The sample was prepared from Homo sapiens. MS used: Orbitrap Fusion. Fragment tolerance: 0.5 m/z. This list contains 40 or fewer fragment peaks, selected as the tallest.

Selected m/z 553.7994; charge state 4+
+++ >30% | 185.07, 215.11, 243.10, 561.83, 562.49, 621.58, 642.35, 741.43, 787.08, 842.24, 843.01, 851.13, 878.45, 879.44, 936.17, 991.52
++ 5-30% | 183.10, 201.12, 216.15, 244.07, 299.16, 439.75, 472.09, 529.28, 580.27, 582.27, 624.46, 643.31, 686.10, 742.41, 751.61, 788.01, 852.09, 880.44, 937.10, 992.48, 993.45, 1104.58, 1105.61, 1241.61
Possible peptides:
  LEVGIQAMEHLIHVLQTDR(+10), 0.99
Modified residues: a heavy SILAC label on R19
Elemental formula: C90[13C]6H160N24[15N]4O29S
Calculated monoisotopic mass: 2211.1709 Da
Precursor mass error: -1.1 ppm
Explained intensity: 71%
Bonds covered: 15 of 18
Taxon: Homo sapiens
Neutral mass: 2211.168 Da
Stretches of unproven order: L1-E2, G4-I5, T17-D18
Explained peaks:
ion	m/z
y1 +R(+10)	185.07
y3 2+ +TD	201.12
y4 +Q	529.28
y5 +L	642.35
y6 +V	741.43
y7 +H	878.45
y7 2+	439.75
y8 +I	991.52
y9 +L	1104.58
y10 +H	1241.61
y10 2+	621.58
y11 2+ +E	686.10
y12 2+ +M	751.61
y13 2+ +A	787.08
y14 2+ +Q	851.13
y16 2+ +GI	936.17
y16 3+	624.46
b2 +LE	243.10
a2	215.11
y5 isotope	643.31
y6 isotope	742.41
y7 isotope	879.44
y8 isotope	992.48
y9 isotope	1105.61